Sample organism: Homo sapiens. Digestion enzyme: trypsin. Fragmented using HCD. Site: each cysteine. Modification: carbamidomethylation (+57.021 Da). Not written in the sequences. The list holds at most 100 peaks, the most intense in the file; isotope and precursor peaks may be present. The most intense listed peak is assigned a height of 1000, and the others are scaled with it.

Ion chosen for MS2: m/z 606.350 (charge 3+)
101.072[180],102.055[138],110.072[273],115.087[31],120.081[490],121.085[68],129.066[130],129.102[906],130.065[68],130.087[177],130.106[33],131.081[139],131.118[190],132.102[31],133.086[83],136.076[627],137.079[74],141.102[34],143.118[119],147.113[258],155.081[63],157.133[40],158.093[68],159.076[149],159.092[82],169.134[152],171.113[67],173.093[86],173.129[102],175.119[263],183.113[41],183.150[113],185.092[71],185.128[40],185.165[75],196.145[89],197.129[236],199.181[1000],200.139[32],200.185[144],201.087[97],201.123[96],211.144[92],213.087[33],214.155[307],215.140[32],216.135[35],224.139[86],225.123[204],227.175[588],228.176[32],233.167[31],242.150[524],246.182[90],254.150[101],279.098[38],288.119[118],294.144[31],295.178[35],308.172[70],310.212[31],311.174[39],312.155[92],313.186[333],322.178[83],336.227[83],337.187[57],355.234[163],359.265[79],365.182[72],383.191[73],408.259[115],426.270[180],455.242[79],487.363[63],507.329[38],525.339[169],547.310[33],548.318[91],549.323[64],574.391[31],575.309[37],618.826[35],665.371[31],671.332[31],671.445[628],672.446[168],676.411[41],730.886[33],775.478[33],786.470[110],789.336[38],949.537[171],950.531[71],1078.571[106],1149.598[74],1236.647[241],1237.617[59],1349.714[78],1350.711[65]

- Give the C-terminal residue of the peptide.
  K, that is, lysine.

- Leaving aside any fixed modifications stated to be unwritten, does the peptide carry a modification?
  No.

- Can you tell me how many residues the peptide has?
  Length: 16 residues.

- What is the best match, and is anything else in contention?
  LLIQISAEYDPSKLVK
Confidence: confident, 99%

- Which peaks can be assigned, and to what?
  a(2): 199.181
y(1)-H2O: 129.102
y(6): 671.445
imm(Y): 136.076
b(2): 227.175
internal PSK: 313.186
y(1): 147.113
y(11): 1236.647
imm(Q): 101.072
internal PSKL: 426.270
y(1)-NH3: 130.087
y(8): 949.537
internal PSKLV: 525.339
y(6) iso1: 672.446
internal LIQ: 355.234
a(2) iso1: 200.185
imm(E): 102.055
internal SAE: 288.119
y(7): 786.470
y(9): 1078.571
y(2): 246.182
y(6)++: 336.227
y(3): 359.265
y(12): 1349.714
imm(Y) iso1: 137.079
y(12) iso1: 1350.711
y(4): 487.363
y(10)++: 575.309
y(11)++: 618.826
internal PSK-H2O: 295.178
y(13)-NH3++: 730.886
y(1)-H2O iso1: 130.106
y(5): 574.391

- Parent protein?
  Baculoviral IAP repeat-containing protein 1 (NAIP, Q13075), residues 1134 to 1149.

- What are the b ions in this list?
  b2.

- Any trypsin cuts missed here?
  Missed cleavage count: 1; located after K13.